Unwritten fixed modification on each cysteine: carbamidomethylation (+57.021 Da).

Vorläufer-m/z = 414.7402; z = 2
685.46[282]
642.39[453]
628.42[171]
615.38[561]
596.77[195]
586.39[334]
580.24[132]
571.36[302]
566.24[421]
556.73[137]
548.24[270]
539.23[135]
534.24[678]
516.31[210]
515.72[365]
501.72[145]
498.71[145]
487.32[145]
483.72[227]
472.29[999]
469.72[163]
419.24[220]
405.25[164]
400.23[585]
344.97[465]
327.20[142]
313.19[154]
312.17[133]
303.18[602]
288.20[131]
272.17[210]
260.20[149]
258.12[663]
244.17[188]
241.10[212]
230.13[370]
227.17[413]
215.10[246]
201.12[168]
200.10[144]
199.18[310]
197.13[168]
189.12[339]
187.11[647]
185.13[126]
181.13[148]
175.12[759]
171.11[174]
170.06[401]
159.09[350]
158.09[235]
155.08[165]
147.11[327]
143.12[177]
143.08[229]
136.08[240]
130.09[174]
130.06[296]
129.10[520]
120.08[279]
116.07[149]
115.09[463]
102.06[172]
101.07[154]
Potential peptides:
- WAVPVTR (prob. 90%)
Mods: none
Precursor mass error: +0.6 ppm
Share of listed intensity explained: 23%
Bonds covered: 4 of 6
Source protein: 2-carboxy-D-arabinitol-1-phosphatase (Mp_1g10660, A0AAF6ANQ9)
Location: 494-500
Taxon: Marchantia polymorpha
Measured neutral mass: 827.466 Da
Peak assignments: y4 at 472.29, y1 at 175.12, b2 at 258.12, y6 at 642.39, a2 at 230.13, immonium W at 159.09, y5 at 571.36, y1-NH3 at 158.09, y6-NH3 2+ at 313.19

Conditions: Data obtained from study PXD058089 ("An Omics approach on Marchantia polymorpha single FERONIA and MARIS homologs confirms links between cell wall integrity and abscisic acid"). The sample under study is from Marchantia polymorpha. The sample: run type: fraction series; material: thallus with rhizoids; pooled conditions: Tak-1, Tak-2, Mpfer-1, Mpmri-1; extract: strong cation exchange fractionation; fraction: SCX fraction 6. Proteolytic enzyme: trypsin. Spectra were acquired by HCD fragmentation; the instrument was Q Exactive Plus.